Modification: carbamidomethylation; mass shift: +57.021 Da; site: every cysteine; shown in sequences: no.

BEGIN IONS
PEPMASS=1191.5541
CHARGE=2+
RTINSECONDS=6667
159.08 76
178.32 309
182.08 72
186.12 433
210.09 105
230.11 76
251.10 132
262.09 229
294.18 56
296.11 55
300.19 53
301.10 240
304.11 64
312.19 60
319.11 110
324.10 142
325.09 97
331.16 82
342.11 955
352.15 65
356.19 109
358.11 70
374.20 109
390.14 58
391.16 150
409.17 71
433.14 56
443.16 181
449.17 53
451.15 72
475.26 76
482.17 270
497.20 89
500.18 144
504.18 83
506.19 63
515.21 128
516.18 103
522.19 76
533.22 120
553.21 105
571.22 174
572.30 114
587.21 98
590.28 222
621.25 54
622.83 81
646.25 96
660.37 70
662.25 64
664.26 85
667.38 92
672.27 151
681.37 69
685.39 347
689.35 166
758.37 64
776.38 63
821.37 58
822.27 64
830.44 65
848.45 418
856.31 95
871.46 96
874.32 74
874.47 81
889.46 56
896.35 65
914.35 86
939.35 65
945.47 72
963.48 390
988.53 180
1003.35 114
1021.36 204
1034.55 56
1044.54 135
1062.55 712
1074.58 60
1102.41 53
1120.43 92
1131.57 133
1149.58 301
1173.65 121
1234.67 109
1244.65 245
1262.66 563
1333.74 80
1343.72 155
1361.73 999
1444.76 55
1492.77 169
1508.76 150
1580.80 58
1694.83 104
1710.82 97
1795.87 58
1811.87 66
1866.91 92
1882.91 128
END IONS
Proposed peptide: STGKPTLYN[+0.9840]VSLVM[+15.9949]SDTAGTCY (highly likely)
Modified residues: deamidation on N9 and oxidation on M14
Chemical formula: C101H160N24O38S2
Calculated monoisotopic mass: 2381.0767 Da
Share of listed intensity explained: 74%
Bond coverage: 16 of 21
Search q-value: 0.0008
Protein: Immunoglobulin mu heavy chain (P0DOX6)
Residues: 555-576
Order not shown by the fragments: S1-K4, P5-T6, S15-D16
Fragment matches:
159.08  int(TG)
182.08  y1
186.12  int(GK)
230.11  int(TAG)
262.09  int(TC)
294.18  int(PTL-H2O)
300.19  int(VSL)
301.10  int(GTC-H2O)
304.11  int(SDT)
312.19  int(PTL)
319.11  int(GTC)
324.10  y2-H2O
331.16  int(TAGT)
342.11  y2
356.19  b4-H2O
374.20  b4
390.14  int(AGTC)
443.16  y3
449.17  int(VM[+15.9949]SD)
451.15  int(M[+15.9949]SDT)
475.26  int(PTLY)
482.17  y4-H2O
500.18  y4
553.21  y5-H2O
571.22  y5
572.30  b6
590.28  int(PTLYN[+0.9840])
622.83  b12-H2O++
667.38  b7-H2O
672.27  y6
681.37  b13++
685.39  b7
689.35  int(PTLYN[+0.9840]V)
830.44  b8-H2O
848.45  b8
856.31  y8-H2O
874.32  y8
945.47  b9-H2O
963.48  b9
1003.35  y9-H2O
1021.36  y9
1034.55  a10
1044.54  b10-H2O
1062.55  b10
1102.41  y10-H2O
1120.43  y10
1131.57  b11-H2O
1149.58  b11
1234.67  a12
1244.65  b12-H2O
1262.66  b12
1333.74  a13
1343.72  b13-H2O
1361.73  b13
1444.76  b14-CH4SO
1508.76  b14
1710.82  b16
1811.87  b17
1882.91  b18

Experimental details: Source species: Homo sapiens. Experimental condition: method: Orbitrap Fusion Lumos, trypsin digest, EThcD. Cleavage enzyme: trypsin. Method used for fragmentation: HCD.